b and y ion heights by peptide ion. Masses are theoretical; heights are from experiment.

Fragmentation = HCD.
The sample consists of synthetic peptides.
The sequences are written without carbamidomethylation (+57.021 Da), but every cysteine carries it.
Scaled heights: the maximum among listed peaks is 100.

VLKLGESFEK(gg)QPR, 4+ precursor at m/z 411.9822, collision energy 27
```
136.589|4 <y2^2>
175.119|18 <y1>
213.160|13 <b2>
272.172|100 <y2>
321.688|15 <y4^2>
400.230|38 <y3>
454.339|4 <b4>
459.743|10 <y6^2>
478.256|22 <y11^3>
490.937|4 <b12^3>
502.277|4 <b9^2>
503.259|11 <y7^2>
515.951|20 <y12^3>
567.781|7 <y8^2>
642.368|28 <y4>
652.833|26 <y10^2>
716.881|13 <y11^2>
727.435|5 <b7>
771.411|16 <y5>
```

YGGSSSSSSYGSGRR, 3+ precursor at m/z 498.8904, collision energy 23
```
221.092|22 <b2>
278.114|5 <b3>
365.146|3 <b4>
435.215|2 <y8^2>
478.731|7 <y9^2>
522.247|16 <y10^2>
565.763|23 <y11^2>
609.279|14 <y12^2>
637.790|70 <y13^2>
666.300|100 <y14^2>
```

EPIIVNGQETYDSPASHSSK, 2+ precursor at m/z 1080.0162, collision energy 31
```
340.187|27 <b3>
453.271|24 <b4>
458.236|28 <y4>
545.268|30 <y5>
552.339|24 <b5>
713.358|64 <y7>
800.390|100 <y8>
1078.480|36 <y10>
1179.528|74 <y11>
1308.570|42 <y12>
1493.650|62 <y14>
1607.693|77 <y15>
1706.762|58 <y16>
1819.846|27 <y17>
```

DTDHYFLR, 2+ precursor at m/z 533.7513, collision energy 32
```
175.119|26 <y1>
217.082|8 <b2>
288.203|10 <y2>
368.200|62 <y5^2>
425.714|27 <y6^2>
435.271|43 <y3>
469.168|18 <b4>
476.238|27 <y7^2>
598.335|100 <y4>
632.231|11 <b5>
735.394|37 <y5>
779.299|9 <b6>
850.421|29 <y6>
892.384|3 <b7>
```

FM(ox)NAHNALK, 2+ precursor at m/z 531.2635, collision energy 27
```
147.113|58 <y1>
260.197|15 <y2>
295.111|27 <b2>
366.150|10 <b6^2>
384.212|19 <y7^2>
401.669|20 <b7^2>
445.277|21 <y4>
457.729|39 <y8^2>
582.336|35 <y5>
653.373|17 <y6>
767.416|100 <y7>
802.330|24 <b7>
914.451|10 <y8>
```